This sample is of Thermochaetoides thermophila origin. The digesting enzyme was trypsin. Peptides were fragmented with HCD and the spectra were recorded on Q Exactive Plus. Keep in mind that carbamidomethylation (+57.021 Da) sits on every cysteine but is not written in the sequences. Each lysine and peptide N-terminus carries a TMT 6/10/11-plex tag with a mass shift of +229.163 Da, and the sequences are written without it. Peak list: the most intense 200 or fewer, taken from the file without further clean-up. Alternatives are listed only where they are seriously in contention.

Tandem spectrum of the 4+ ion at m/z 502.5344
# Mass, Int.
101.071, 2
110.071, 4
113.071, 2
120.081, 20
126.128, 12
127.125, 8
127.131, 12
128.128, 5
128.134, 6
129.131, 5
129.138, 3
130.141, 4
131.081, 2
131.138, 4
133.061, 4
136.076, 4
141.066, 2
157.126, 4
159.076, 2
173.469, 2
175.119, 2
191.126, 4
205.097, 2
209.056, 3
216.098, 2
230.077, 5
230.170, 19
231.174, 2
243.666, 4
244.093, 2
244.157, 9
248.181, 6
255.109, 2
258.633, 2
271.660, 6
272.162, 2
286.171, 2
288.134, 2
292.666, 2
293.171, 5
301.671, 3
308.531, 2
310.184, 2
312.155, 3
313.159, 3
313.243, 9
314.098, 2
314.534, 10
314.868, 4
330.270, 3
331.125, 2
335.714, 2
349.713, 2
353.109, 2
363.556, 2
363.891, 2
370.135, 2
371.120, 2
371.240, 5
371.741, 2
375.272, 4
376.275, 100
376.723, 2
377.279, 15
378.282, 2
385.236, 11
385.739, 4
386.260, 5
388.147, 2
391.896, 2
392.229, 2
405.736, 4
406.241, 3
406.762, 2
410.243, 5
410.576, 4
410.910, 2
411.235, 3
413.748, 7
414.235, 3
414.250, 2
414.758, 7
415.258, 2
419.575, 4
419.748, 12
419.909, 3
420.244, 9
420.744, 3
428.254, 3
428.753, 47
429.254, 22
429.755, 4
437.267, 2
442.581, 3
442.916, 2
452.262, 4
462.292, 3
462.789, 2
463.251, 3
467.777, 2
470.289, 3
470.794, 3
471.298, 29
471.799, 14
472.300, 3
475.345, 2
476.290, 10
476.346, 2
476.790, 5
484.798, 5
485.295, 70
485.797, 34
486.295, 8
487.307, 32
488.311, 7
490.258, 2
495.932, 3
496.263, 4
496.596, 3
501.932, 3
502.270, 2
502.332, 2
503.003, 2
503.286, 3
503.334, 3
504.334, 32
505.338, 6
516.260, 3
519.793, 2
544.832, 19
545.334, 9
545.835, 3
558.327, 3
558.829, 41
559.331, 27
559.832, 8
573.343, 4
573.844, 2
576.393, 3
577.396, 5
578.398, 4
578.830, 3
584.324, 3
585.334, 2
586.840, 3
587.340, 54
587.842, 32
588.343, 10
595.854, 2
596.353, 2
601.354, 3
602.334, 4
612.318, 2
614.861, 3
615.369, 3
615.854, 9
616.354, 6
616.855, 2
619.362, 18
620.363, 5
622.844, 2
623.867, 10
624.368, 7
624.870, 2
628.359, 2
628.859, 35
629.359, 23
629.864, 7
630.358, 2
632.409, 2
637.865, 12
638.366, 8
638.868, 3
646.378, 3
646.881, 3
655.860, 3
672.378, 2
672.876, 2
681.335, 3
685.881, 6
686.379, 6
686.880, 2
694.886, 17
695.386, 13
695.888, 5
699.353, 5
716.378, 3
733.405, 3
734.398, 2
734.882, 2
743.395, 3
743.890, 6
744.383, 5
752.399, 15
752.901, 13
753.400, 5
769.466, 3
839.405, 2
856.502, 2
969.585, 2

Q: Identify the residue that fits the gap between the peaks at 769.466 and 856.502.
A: Spacing 87.036 -> serine (S), residue mass 87.032.

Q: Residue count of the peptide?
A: Peptide length = 13 residues.

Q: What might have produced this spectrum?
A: RVFHSLFGTNDQK [99%]

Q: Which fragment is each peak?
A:
ion	m/z
immonium Q	101.071
immonium H	110.071
immonium F	120.081
reporter	126.128
reporter	127.125
reporter	127.131
reporter	128.128
reporter	128.134
reporter	129.131
reporter	129.138
reporter	130.141
int. GT-CO	131.081
reporter	131.138
int. GT-H2O	141.066
int. GT	159.076
int. FG	205.097
int. TN	216.098
int. ND	230.077
whole tag	230.170
whole tag+i	231.174
int. DQ	244.093
y(2)-NH3²⁺	244.157
b(5)³⁺	286.171
y(3)-NH3²⁺	301.671
y(3)²⁺	310.184
int. TND	331.125
y(1)	376.275
b(4)-NH3²⁺	376.723
y(1)+i	377.279
y(1)+2i	378.282
b(4)²⁺	385.236
b(4)²⁺+i	385.739
int. GTND	388.147
b(8)³⁺	391.896
b(8)³⁺+i	392.229
b(5)-H2O²⁺	419.748
b(5)-NH3²⁺	420.244
b(5)-NH3²⁺+i	420.744
b(5)²⁺	428.753
b(5)²⁺+i	429.254
b(5)²⁺+2i	429.755
b(6)-H2O²⁺	476.290
b(6)-H2O²⁺+i	476.790
b(6)²⁺	485.295
b(6)²⁺+i	485.797
b(6)²⁺+2i	486.295
y(2)-NH3	487.307
y(2)-NH3+i	488.311
y(2)	504.334
y(2)+i	505.338
b(7)²⁺	558.829
b(7)²⁺+i	559.331
b(7)²⁺+2i	559.832
b(8)-NH3²⁺	578.830
b(8)²⁺	587.340
b(8)²⁺+i	587.842
b(8)²⁺+2i	588.343
y(3)-H2O	601.354
y(3)-NH3	602.334
y(3)	619.362
y(3)+i	620.363
b(9)-H2O²⁺	628.859
b(9)-H2O²⁺+i	629.359
b(9)-H2O²⁺+2i	629.864
b(3)	632.409
b(9)²⁺	637.865
b(9)²⁺+i	638.366
b(9)²⁺+2i	638.868
b(10)-H2O²⁺	685.881
b(10)-H2O²⁺+i	686.379
b(10)-H2O²⁺+2i	686.880
b(10)²⁺	694.886
b(10)²⁺+i	695.386
b(10)²⁺+2i	695.888
y(4)-NH3	716.378
y(4)	733.405
b(11)-H2O²⁺	743.395
b(11)-NH3²⁺	743.890
b(11)²⁺	752.399
b(11)²⁺+i	752.901
b(11)²⁺+2i	753.400
b(4)	769.466
b(5)	856.502
b(6)	969.585

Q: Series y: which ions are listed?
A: y1, y2, y3 and y4.

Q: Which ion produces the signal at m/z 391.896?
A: It is b(8)³⁺ at m/z 391.896: the first 8 residues (RVFHSLFG), charge 3+.

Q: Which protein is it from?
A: Probable enoyl-CoA hydratase, mitochondrial (CTHT_0070770, G0SFG9, Chaetomium thermophilum), residues 263 to 275.

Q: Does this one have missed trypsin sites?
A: 1 in total, after R1.